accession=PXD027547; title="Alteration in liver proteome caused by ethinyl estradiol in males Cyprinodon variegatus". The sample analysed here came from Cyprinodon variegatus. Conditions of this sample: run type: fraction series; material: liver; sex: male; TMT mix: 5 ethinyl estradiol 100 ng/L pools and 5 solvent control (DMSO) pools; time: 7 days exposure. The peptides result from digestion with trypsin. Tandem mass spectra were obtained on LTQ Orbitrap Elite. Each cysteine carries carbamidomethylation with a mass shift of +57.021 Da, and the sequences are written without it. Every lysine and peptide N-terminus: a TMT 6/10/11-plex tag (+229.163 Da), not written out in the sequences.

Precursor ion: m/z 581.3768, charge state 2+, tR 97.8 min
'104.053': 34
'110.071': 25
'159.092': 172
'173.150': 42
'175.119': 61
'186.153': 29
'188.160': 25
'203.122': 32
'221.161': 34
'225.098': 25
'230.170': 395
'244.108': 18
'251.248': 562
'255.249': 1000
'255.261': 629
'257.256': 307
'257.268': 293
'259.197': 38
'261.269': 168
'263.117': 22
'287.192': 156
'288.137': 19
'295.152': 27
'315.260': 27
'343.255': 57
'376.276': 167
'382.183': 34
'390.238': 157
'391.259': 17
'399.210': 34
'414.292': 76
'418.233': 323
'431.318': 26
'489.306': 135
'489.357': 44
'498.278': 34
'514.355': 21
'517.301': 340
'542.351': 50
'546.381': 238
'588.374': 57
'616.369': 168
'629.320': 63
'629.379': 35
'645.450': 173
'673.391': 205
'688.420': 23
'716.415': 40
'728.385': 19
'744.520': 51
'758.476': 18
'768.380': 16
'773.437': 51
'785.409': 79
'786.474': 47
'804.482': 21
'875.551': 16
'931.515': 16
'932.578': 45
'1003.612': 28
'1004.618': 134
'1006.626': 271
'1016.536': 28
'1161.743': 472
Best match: GMVVGIK (very strong, 99%)
Mods: only the fixed ones
Precursor error: +2.9 ppm
Intensity explained: 41%
Bonds covered: 6 of 6
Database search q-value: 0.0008
Observed mass: 1160.739 Da
Order not fixed by the main ion series: none
Interpreted peaks: 1161.743 -> p, 230.170 -> tag ion, 517.301 -> b3, 418.233 -> b2, 546.381 -> y3, 673.391 -> b5, 645.450 -> y4, 616.369 -> b4, 376.276 -> y1, 390.238 -> a2, 287.192 -> b1, 489.306 -> a3, 588.374 -> a4, 744.520 -> y5, 786.474 -> b6, 489.357 -> y2, 259.197 -> a1, 104.053 -> imm(M), 758.476 -> a6, 875.551 -> y6
Probable co-eluting peptide: LAQSSGWGVMVSHR/3 at m/z 581.98, with 175.119 -> y1, 399.210 -> y3, 414.292 -> b2, 498.278 -> y4, 542.351 -> b3, 629.320 -> y5, 629.379 -> b4, 716.415 -> b5, 728.385 -> y6, 773.437 -> b6, 785.409 -> y7, 1016.536 -> b8